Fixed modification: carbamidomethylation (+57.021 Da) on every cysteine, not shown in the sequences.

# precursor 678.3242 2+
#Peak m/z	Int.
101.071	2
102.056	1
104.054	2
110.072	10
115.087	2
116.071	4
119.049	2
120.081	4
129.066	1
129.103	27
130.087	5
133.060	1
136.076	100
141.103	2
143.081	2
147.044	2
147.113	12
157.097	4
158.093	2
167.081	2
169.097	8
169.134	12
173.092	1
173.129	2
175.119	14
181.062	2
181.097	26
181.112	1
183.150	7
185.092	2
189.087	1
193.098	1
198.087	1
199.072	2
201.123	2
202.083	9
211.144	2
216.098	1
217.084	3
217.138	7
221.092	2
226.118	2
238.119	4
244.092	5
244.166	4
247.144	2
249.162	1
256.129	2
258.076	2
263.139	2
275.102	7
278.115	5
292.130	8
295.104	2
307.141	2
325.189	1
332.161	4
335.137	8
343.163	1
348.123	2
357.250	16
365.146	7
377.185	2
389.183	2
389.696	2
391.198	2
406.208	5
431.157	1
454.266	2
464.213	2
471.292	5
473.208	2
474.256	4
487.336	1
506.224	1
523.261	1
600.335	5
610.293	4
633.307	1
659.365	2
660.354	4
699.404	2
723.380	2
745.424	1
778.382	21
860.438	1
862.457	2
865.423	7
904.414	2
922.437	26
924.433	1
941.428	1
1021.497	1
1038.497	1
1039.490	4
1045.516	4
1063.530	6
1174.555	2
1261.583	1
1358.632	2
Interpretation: GGYGVGSPASSGFGR
Reliability: 99%
Modified residues: none
Chemical formula: C58H86N18O20
Monoisotopic mass: 1354.6266 Da
Mass error: +5.4 ppm
Bond coverage: 8 of 14
Residues the ladder does not order: G1-Y3, P8-A9, S11-G14
Assignments: 120.081 immonium F | 136.076 immonium Y | 158.093 y1-NH3+ | 175.119 y1+ | 238.119 int SPA-H2O | 256.129 int SPA | 278.115 b3+ | 292.130 int SGF | 307.141 a4+ | 332.161 y7-H2O++ | 335.137 b4+ | 343.163 int SPAS | 377.185 int GYGV | 389.696 y8++ | 473.208 b6-H2O+ | 523.261 y5+ | 610.293 y6+ | 778.382 y8+ | 865.423 y9+ | 904.414 y10-H2O+ | 922.437 y10+ | 1021.497 y11+

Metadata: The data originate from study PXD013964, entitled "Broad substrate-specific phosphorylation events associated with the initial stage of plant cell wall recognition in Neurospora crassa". Sample origin: Neurospora crassa. Sample details: strain: FGSC 2489; genotype: wild type; medium: Vogel's salts, pre-grown on 2% sucrose; treatment: D-galacturonic acid + L-rhamnose; dose: 1 mM each; time: 2 minute. Proteins were digested with trypsin. Mass spectrometer: Q Exactive.